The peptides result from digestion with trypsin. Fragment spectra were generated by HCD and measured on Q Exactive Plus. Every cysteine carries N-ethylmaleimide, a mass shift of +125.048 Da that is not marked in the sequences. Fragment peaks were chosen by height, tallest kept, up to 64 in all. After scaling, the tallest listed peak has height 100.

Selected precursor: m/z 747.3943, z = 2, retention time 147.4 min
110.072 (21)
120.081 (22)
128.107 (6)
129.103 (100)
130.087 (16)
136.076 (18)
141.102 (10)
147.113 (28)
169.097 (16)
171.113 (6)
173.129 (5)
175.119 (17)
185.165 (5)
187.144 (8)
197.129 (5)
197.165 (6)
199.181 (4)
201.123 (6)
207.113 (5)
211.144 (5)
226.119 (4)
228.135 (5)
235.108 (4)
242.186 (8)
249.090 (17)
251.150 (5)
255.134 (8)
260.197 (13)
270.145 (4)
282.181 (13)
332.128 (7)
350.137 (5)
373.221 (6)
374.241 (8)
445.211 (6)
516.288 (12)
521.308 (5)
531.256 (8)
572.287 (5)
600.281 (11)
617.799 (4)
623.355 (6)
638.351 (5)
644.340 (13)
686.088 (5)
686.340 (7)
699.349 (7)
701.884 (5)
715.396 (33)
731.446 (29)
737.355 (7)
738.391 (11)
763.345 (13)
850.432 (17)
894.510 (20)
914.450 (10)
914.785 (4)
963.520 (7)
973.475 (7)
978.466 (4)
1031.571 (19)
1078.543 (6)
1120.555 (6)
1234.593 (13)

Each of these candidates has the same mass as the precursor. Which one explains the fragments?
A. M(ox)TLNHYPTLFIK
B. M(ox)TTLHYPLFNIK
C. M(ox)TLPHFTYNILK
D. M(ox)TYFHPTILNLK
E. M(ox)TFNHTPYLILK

B, namely M(ox)TTLHYPLFNIK. Matched b and y ions stand at 6 for A, 17 for B, 6 for C, 8 for D and 6 for E.

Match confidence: 0.99
Ion assignments:
147.113,y1
260.197,y2
374.241,y3
521.308,y4
731.446,y6
894.510,y7
1031.571,y8
516.288,y8²⁺
623.355,y10²⁺
249.090,b2
350.137,b3
600.281,b5
763.345,b6
973.475,b8
1120.555,b9
1234.593,b10
617.799,b10²⁺
129.103,y1-H2O
130.087,y1-NH3
242.186,y2-H2O
332.128,b3-H2O
445.211,b4-H2O
699.349,b6-CH4SO
572.287,a5
715.396,prec-CH4SO²⁺
738.391,prec-H2O²⁺
211.144,int. PL
228.135,int. NI
251.150,int. LH
110.072,immonium H
120.081,immonium F
136.076,immonium Y